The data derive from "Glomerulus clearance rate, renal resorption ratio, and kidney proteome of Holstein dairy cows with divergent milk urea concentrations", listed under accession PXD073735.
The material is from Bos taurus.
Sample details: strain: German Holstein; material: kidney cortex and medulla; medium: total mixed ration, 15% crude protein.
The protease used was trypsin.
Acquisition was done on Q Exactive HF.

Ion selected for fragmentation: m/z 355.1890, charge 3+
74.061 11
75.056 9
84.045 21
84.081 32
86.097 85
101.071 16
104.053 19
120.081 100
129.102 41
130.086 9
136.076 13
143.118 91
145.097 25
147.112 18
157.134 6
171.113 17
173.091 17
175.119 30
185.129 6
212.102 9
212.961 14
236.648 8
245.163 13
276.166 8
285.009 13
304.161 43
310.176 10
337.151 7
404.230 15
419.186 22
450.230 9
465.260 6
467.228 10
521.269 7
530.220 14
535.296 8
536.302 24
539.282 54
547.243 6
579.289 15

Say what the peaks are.
  84.045 immonium E-H2O
  84.081 immonium K-NH3
  86.097 immonium L/I
  101.071 immonium Q
  120.081 immonium F
  175.119 y1
  276.166 b2
  304.161 y2
  404.230 b3
  419.186 y3
  450.230 y7-NH3++
  530.220 y4-NH3
  547.243 y4

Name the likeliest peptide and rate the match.
FKQLQDER 99%